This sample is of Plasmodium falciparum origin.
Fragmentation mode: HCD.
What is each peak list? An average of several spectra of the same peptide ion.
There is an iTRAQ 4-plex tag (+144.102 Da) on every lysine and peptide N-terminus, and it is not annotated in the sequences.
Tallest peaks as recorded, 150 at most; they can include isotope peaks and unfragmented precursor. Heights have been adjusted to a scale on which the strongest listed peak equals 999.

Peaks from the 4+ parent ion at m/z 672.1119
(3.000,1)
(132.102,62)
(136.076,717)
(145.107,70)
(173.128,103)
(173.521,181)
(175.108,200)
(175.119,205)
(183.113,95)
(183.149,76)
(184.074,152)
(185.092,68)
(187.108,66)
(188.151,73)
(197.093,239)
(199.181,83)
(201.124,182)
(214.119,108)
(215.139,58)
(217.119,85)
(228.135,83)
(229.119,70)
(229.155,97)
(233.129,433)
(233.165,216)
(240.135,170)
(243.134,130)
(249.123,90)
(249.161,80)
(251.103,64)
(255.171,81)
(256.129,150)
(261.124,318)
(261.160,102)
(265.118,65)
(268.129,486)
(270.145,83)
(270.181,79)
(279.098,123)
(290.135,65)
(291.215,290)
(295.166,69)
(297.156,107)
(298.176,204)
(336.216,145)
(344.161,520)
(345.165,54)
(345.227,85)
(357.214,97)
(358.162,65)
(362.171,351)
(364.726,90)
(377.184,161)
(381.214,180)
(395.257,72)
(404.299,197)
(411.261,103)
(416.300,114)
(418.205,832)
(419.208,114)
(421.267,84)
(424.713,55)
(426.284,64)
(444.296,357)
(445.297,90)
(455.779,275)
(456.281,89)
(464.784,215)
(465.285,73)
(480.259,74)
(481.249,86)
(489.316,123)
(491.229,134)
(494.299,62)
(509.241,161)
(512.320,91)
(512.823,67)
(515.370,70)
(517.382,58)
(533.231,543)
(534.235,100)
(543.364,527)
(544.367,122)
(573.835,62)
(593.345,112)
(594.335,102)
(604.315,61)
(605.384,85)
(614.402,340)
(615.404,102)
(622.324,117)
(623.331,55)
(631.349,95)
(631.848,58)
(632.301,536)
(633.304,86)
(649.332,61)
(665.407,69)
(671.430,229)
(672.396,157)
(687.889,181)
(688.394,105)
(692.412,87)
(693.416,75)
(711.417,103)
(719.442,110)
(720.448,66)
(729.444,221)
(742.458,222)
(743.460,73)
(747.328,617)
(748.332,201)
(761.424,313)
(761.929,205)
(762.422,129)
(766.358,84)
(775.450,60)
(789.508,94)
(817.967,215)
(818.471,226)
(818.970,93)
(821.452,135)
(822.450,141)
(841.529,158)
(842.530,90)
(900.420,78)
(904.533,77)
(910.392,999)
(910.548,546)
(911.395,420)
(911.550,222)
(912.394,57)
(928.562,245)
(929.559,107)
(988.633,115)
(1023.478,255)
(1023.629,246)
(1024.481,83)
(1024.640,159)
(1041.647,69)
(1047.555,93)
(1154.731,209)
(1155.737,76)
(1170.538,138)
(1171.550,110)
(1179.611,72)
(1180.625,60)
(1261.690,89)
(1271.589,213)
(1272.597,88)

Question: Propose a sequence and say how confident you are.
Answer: LSVVAGGLSLIPYTFIYDVDGGER (very high, 99%)

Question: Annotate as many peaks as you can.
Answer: y_1 175.119 | y_4 418.205 | y_5 533.231 | y_6 632.301 | y_7 747.328 | y_8 910.392 | y_9 1023.478 | y_10 1170.538 | y_11 1271.589 | y_13^2 766.358 | b_2 345.227 | b_3 444.296 | b_4 543.364 | b_5 614.402 | b_8 841.529 | b_9 928.562 | b_10 1041.647 | b_11 1154.731 | y_3-NH3 344.161 | b_3-H2O 426.284 | b_9-H2O 910.548 | b_10-H2O 1023.629 | a_3 416.300 | a_4 515.370 | internal LS-CO 173.128 | internal LS-H2O 183.113 | internal SV 187.108 | internal LS 201.124 | internal VAG 228.135 | internal PY-CO 233.129 | internal FI-CO 233.165 | internal TF 249.123 | internal YD-CO 251.103 | internal PY 261.124 | internal FI 261.160 | internal YT 265.118 | internal VVA 270.181 | internal YD 279.098 | internal SVVA 357.214 | internal PYT 362.171 | internal SLIP 411.261 | internal PYTF 509.241 | internal PYTFI 622.324 | imm Y 136.076 | intact tag 145.107 | y_3-NH3 iso1 345.165 | y_4 iso1 419.208 | b_3 iso1 445.297 | y_5 iso1 534.235 | b_4 iso1 544.367 | b_5 iso1 615.404 | internal PYTFI iso1 623.331 | y_6 iso1 633.304 | y_7 iso1 748.332 | b_8 iso1 842.530 | y_8 iso1 911.395 | b_9-H2O iso1 911.550 | y_8 iso2 912.394 | b_9 iso1 929.559 | y_9 iso1 1024.481 | b_10-H2O iso1 1024.640 | b_11 iso1 1155.737 | y_10 iso1 1171.550 | y_11 iso1 1272.597